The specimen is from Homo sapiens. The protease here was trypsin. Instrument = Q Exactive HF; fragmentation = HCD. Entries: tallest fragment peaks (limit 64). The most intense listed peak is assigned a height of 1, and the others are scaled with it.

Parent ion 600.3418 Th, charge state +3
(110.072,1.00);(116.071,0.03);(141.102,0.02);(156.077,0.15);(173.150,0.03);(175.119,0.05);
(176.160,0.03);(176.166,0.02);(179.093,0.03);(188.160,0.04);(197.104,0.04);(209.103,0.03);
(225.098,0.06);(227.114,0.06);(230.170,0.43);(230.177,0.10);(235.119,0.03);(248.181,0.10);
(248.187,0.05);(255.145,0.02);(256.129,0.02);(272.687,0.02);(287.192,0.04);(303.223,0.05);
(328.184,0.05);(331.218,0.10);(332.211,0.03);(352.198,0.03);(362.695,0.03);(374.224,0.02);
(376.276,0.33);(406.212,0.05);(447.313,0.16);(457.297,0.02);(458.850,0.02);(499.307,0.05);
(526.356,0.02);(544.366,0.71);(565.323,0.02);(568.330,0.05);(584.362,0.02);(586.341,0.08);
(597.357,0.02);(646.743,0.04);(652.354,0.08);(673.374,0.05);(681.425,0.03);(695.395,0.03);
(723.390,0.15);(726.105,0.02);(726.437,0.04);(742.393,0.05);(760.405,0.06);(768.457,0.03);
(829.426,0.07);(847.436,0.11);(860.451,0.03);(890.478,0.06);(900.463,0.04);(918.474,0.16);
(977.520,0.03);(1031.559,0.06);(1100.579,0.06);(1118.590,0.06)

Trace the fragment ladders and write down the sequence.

Precursor m/z 600.3418 at 3+ works out to 1798.004 Da neutral mass.

The y-ion series, read from the C-terminus, with a start of 19.018 (water plus a proton):
y1 376.276: +357.258 = K(+229.16)
y2 447.313: +71.037 = A
y3 544.366: +97.053 = P
y4 681.425: +137.059 = H
y5 768.457: +87.032 = S
Whole peptide (MH+) minus the last y ion: 1030.55 = a stretch of undetermined residues

b series, reading in from the N-terminus, initial value a proton (1.007):
b1 331.218: +330.211 = T with the terminal +229.16
b3 499.307: +168.089 = possibly A + P (order not shown)
b4 586.341: +87.034 = S
b5 673.374: +87.033 = S
b6 760.405: +87.031 = S
b7 847.436: +87.031 = S
b8 918.474: +71.038 = A
b9 1031.559: +113.085 = L/I
b10 1118.590: +87.031 = S

Result: (tmt)-T{168.089}SSSSALSHPAK(tmt), incomplete where a mass is shown. Any L could be I.

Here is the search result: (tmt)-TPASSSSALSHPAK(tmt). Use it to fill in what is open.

- PA: calculated 168.090, observed 168.089
Total: 1797.999 Da calculated, 1798.004 Da from the precursor.

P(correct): 99%
Fragment matches: 376.276 -> y1, 447.313 -> y2, 544.366 -> y3, 272.687 -> y3++, 681.425 -> y4, 768.457 -> y5, 331.218 -> b1, 499.307 -> b3, 586.341 -> b4, 673.374 -> b5, 760.405 -> b6, 847.436 -> b7, 918.474 -> b8, 1031.559 -> b9, 1118.590 -> b10, 526.356 -> y3-H2O, 568.330 -> b4-H2O, 742.393 -> b6-H2O, 829.426 -> b7-H2O, 900.463 -> b8-H2O, 1100.579 -> b10-H2O, 303.223 -> a1, 890.478 -> a8, 197.104 -> int SH-CO, 225.098 -> int SH, 235.119 -> int HP, 256.129 -> int PAS, 110.072 -> Imm-H, 230.170 -> intact tag